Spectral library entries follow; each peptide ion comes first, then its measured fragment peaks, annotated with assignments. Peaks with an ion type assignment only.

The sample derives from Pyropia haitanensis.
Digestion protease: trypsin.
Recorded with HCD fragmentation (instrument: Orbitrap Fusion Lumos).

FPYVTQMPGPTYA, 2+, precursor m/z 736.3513
[1202.544,108] <b11-NH3>
[1201.576,148] <b11-H2O>
[1021.495,203] <b9>
[867.410,355] <b7>
[849.403,136] <b7-H2O>
[608.304,69] <b5>
[605.292,299] <y6>
[590.295,72] <b5-H2O>
[589.302,108] <int(PYVTQ)>
[587.279,134] <y6-H2O>
[507.263,76] <b4>
[461.238,78] <int(PYVT)>
[451.224,118] <y4>
[408.192,111] <b3>
[360.190,136] <int(PYV)>
[353.184,103] <int(PGPT)>
[256.128,55] <int(GPT)>
[253.118,252] <y2>
[245.129,72] <b2>
[238.118,70] <int(GPT-H2O)>
[230.115,59] <int(TQ)>
[217.135,56] <a2>
[201.123,55] <int(VT)>
[199.108,80] <int(PT)>
[181.096,108] <int(PT-H2O)>
[171.112,87] <int(PT-CO)>
[155.082,89] <int(PG)>
[136.075,999] <imm(Y)>
Confidence: 99%

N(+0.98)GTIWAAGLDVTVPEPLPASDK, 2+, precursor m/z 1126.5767
[1608.861,98] <y16>
[1537.819,198] <y15>
[1367.709,131] <y13>
[1153.616,173] <y11>
[1052.575,155] <y10>
[953.500,999] <y9>
[935.488,58] <y9-H2O>
[727.405,503] <y7>
[715.345,95] <b7>
[697.328,47] <b7-H2O>
[644.308,89] <b6>
[626.297,49] <b6-H2O>
[517.265,593] <y5>
[499.259,93] <y5-H2O>
[387.193,57] <b4>
[371.159,56] <int(PASD)>
[369.177,124] <b4-H2O>
[349.173,58] <y3>
[274.105,118] <b3>
[258.126,62] <int(WA)>
[256.095,105] <b3-H2O>
[159.092,45] <imm(W)>
Confidence: 98%

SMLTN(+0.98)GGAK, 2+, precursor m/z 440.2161
[661.360,888] <y7>
[643.351,145] <y7-H2O>
[548.274,857] <y6>
[530.259,131] <y6-H2O>
[447.225,631] <y5>
[430.194,44] <y5-NH3>
[332.194,452] <y4>
[275.173,74] <y3>
[219.080,398] <b2>
[218.148,57] <y2>
[191.085,999] <a2>
[147.112,91] <y1>
[130.086,42] <y1-NH3>
[129.102,109] <y1-H2O>
[104.052,37] <imm(M)>
Confidence: 99%